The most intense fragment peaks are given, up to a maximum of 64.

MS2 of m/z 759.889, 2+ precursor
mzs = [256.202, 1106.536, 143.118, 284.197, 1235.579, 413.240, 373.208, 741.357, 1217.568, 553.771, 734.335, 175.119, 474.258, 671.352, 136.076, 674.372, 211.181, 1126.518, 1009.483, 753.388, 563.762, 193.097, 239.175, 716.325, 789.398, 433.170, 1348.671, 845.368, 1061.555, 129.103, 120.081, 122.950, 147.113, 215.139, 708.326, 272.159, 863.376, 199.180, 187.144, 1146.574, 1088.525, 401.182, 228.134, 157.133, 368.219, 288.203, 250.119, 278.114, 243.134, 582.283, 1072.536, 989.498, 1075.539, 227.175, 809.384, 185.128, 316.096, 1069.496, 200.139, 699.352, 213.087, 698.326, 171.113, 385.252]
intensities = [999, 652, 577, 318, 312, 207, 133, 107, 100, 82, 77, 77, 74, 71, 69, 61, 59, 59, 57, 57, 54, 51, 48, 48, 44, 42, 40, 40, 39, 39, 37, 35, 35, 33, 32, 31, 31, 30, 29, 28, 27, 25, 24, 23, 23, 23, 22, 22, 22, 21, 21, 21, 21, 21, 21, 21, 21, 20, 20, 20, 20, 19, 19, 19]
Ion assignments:
mz,ion
147.113,y1
373.208,y3
474.258,y4
674.372,y6
789.398,y7
1009.483,y9
1106.536,y10
553.771,y10++
1235.579,y11
1348.671,y12
171.113,b1
284.197,b2
413.240,b3
1146.574,b10
129.103,y1-H2O
1088.525,y10-H2O
1217.568,y11-H2O
143.118,a1
256.202,a2
187.144,int LT-CO
215.139,int LT
243.134,int IE
433.170,int PGYD
136.076,imm Y
Call: [Carbamidomethyl]-LIEPGYDSLTPEK 0.85
PTMs: carbamidomethylation on the N-terminus | Theoretical neutral mass: 1517.7613 Da | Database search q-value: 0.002 | Order not fixed by the main ion series: G5-Y6, S8-L9, P11-E12

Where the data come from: Digestion was done with trypsin. The fragmentation method was HCD, and the measurements were made on Q Exactive.